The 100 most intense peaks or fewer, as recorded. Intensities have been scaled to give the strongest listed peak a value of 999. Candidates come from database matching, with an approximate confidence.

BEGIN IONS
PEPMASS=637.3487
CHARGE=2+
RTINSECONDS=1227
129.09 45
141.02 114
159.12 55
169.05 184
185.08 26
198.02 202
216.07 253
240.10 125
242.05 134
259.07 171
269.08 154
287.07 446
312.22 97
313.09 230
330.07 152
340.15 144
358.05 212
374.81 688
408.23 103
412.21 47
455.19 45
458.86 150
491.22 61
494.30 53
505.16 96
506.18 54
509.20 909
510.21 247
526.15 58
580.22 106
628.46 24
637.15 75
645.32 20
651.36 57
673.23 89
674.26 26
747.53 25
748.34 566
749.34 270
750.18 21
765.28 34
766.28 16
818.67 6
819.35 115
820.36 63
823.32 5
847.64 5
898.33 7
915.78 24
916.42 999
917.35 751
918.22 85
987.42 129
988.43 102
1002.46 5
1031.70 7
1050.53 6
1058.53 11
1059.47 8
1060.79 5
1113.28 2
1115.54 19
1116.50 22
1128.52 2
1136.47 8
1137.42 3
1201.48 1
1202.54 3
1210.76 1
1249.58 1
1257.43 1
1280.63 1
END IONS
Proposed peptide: ASGAAPAPAAPPAPK (very strong, 99%)
Elemental formula: C57H92N16O17
Calculated monoisotopic mass: 1272.6826 Da
Precursor mass error: +0.2 ppm
Matched intensity: 83%
Ions assigned: y1-H2O (129.09), b2-H2O (141.02), b2 (159.12), b3-H2O (198.02), b3 (216.07), a4 (259.07), b4-H2O (269.08), b4 (287.07), a5 (330.07), b5-H2O (340.15), b5 (358.05), y8²⁺ (374.81), y4 (412.21), b6 (455.19), y10²⁺ (458.86), y5-H2O (491.22), y11²⁺ (494.30), y5 (509.20), y5+i (510.21), b7 (526.15), y6 (580.22), parent-H2O²⁺ (628.46), y7 (651.36), y8 (748.34), y8+i (749.34), b10 (765.28), b10+i (766.28), y9 (819.35), y9+i (820.36), y10 (916.42), y10+i (917.35), y11 (987.42), y11+i (988.43)

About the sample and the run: Sample organism: Xenopus laevis. Recorded for this sample: material: egg extract; extract: biotinylated H3.3 N-terminal tail peptide pull-down, streptavidin beads. Proteolysis was carried out with trypsin. Which instrument and fragmentation? Orbitrap Fusion and HCD. Fragment tolerance: 0.5 m/z.